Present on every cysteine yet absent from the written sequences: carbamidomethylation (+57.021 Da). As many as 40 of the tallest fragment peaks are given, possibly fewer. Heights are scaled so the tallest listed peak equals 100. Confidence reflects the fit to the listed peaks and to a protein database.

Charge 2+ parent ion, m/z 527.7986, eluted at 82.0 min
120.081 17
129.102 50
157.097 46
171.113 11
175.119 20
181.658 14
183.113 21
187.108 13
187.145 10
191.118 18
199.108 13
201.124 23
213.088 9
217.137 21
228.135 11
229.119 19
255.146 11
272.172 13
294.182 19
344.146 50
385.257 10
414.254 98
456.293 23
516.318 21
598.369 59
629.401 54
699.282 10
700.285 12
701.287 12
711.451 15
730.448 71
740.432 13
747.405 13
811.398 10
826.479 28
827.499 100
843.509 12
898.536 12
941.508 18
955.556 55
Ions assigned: 175.119 y1 | 272.172 y2 | 385.257 y3 | 456.293 y4 | 598.369 y6 | 711.451 y7 | 826.479 y8 | 941.508 y9 | 229.119 b2 | 344.146 b3 | 255.146 y2-NH3 | 201.124 a2
ID: LDDLAAALPR, probability 99%
Calculated monoisotopic mass: 1053.5819 Da
Precursor error: +0.7 ppm
Share of listed intensity explained: 28%
Backbone bonds with an ion: 8 of 9
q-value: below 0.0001
From protein: Possible oxidoreductase (Rv0044c, P71701)
Observed mass: 1053.583 Da
Residues whose order the peaks leave open: none
Probable co-eluting peptide: VGAPTLEVLR (2+), giving 157.097 b2 | 228.135 b3 | 516.318 y4 | 629.401 y5 | 730.448 y6 | 827.499 y7 | 898.536 y8 | 955.556 y9

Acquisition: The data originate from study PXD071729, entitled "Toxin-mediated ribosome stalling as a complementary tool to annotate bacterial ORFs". Taxon: Mycobacterium tuberculosis H37Rv. The proteins had been digested by trypsin. The peptides were measured on Orbitrap Eclipse.